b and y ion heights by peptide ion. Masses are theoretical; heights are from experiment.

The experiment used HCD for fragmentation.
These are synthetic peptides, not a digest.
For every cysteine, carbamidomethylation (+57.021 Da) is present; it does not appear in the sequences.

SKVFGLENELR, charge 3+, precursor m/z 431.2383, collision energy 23
productMz 175.1190 | rel 22 | annotation y1
productMz 216.1343 | rel 11 | annotation b2
productMz 266.1479 | rel 7 | annotation y4 2+
productMz 288.2030 | rel 32 | annotation y2
productMz 315.2027 | rel 7 | annotation b3
productMz 316.6920 | rel 3 | annotation b6 2+
productMz 330.6692 | rel 5 | annotation y5 2+
productMz 381.2133 | rel 5 | annotation b7 2+
productMz 387.2112 | rel 3 | annotation y6 2+
productMz 415.7220 | rel 2 | annotation y7 2+
productMz 417.2456 | rel 26 | annotation y3
productMz 462.2711 | rel 10 | annotation b4
productMz 489.2562 | rel 5 | annotation y8 2+
productMz 519.2925 | rel 67 | annotation b5
productMz 531.2885 | rel 100 | annotation y4
productMz 538.7904 | rel 2 | annotation y9 2+
productMz 602.8379 | rel 2 | annotation y10 2+
productMz 632.3766 | rel 51 | annotation b6
productMz 660.3311 | rel 58 | annotation y5
productMz 761.4192 | rel 8 | annotation b7
productMz 773.4152 | rel 2 | annotation y6
productMz 830.4366 | rel 4 | annotation y7
productMz 875.4622 | rel 3 | annotation b8

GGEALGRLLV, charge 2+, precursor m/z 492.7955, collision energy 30
productMz 115.0502 | rel 19 | annotation b2
productMz 118.0863 | rel 17 | annotation y1
productMz 231.1703 | rel 8 | annotation y2
productMz 244.0928 | rel 35 | annotation b3
productMz 315.1299 | rel 29 | annotation b4
productMz 321.1719 | rel 7 | annotation b7 2+
productMz 335.7342 | rel 1 | annotation y6 2+
productMz 377.7140 | rel 7 | annotation b8 2+
productMz 428.2140 | rel 7 | annotation b5
productMz 434.2560 | rel 2 | annotation b9 2+
productMz 500.3555 | rel 4 | annotation y4
productMz 557.3770 | rel 100 | annotation y5
productMz 641.3365 | rel 12 | annotation b7
productMz 670.4610 | rel 60 | annotation y6
productMz 741.4981 | rel 47 | annotation y7
productMz 754.4206 | rel 28 | annotation b8
productMz 867.5047 | rel 15 | annotation b9
productMz 870.5407 | rel 3 | annotation y8

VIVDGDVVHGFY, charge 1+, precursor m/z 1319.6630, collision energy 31
productMz 182.0812 | rel 2 | annotation y1
productMz 213.1598 | rel 14 | annotation b2
productMz 312.2282 | rel 9 | annotation b3
productMz 329.1496 | rel 1 | annotation y2
productMz 386.1711 | rel 2 | annotation y3
productMz 427.2551 | rel 6 | annotation b4
productMz 484.2766 | rel 5 | annotation b5
productMz 523.2300 | rel 100 | annotation y4
productMz 599.3035 | rel 50 | annotation b6
productMz 622.2984 | rel 23 | annotation y5
productMz 698.3719 | rel 35 | annotation b7
productMz 721.3668 | rel 9 | annotation y6
productMz 797.4404 | rel 12 | annotation b8
productMz 836.3937 | rel 2 | annotation y7
productMz 893.4152 | rel 15 | annotation y8
productMz 934.4993 | rel 27 | annotation b9
productMz 991.5208 | rel 22 | annotation b10
productMz 1008.4421 | rel 6 | annotation y9
productMz 1107.5105 | rel 5 | annotation y10
productMz 1138.5891 | rel 14 | annotation b11
productMz 1220.5946 | rel 1 | annotation y11

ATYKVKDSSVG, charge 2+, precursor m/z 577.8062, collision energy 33
productMz 173.0921 | rel 100 | annotation b2
productMz 175.1077 | rel 58 | annotation y2
productMz 262.1397 | rel 8 | annotation y3
productMz 349.1718 | rel 5 | annotation y4
productMz 403.7240 | rel 8 | annotation b7 2+
productMz 410.2322 | rel 22 | annotation y8 2+
productMz 464.2504 | rel 20 | annotation b4
productMz 491.7638 | rel 36 | annotation y9 2+
productMz 540.2902 | rel 12 | annotation b10 2+
productMz 542.2877 | rel 25 | annotation y10 2+
productMz 563.3188 | rel 64 | annotation b5
productMz 592.2937 | rel 73 | annotation y6
productMz 691.3621 | rel 98 | annotation y7
productMz 806.4407 | rel 20 | annotation b7
productMz 819.4570 | rel 81 | annotation y8
productMz 893.4727 | rel 22 | annotation b8
productMz 980.5048 | rel 45 | annotation b9
productMz 982.5204 | rel 55 | annotation y9